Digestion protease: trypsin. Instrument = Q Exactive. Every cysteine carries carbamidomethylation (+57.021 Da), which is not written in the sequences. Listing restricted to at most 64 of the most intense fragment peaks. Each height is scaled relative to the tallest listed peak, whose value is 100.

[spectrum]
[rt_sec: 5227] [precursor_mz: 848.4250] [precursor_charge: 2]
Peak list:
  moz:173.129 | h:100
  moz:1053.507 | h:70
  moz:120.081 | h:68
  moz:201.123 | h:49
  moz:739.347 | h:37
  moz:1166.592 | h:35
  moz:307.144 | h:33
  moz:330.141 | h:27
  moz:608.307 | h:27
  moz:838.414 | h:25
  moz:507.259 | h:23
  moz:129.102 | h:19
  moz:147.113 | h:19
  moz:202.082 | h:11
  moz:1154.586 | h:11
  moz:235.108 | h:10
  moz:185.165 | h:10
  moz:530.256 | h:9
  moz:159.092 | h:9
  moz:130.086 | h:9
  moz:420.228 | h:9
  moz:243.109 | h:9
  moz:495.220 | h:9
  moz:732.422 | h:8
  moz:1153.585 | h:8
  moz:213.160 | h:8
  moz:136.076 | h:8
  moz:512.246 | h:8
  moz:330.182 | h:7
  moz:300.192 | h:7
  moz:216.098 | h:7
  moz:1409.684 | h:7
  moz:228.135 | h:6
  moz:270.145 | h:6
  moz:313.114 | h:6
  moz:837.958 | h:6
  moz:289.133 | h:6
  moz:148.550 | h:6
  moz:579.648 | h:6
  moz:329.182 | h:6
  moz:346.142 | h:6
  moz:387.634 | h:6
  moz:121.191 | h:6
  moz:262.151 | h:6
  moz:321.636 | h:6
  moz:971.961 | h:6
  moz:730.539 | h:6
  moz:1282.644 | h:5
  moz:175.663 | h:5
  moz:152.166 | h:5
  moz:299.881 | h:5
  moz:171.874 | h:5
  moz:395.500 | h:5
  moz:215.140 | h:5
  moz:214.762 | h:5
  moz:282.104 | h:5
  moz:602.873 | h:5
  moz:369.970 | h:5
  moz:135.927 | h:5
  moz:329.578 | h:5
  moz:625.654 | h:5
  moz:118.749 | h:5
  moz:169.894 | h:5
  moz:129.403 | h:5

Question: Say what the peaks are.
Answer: 129.102 (y1-H2O+), 130.086 (y1-NH3+), 147.113 (y1+), 173.129 (a2+), 201.123 (b2+), 202.082 (internal SN), 216.098 (internal SQ), 228.135 (internal QV), 243.109 (internal NQ), 270.145 (b3-H2O+), 289.133 (y2-H2O+), 307.144 (y2+), 329.182 (internal QIS), 330.141 (internal SNQ), 420.228 (y3+), 507.259 (y4+), 512.246 (b5-H2O+), 530.256 (b5+), 608.307 (y5+), 739.347 (y6+), 838.414 (y7+), 1053.507 (y9+), 1166.592 (y10+)

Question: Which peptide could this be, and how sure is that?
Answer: SISNQISQVMTSLCK (very strong, 99%)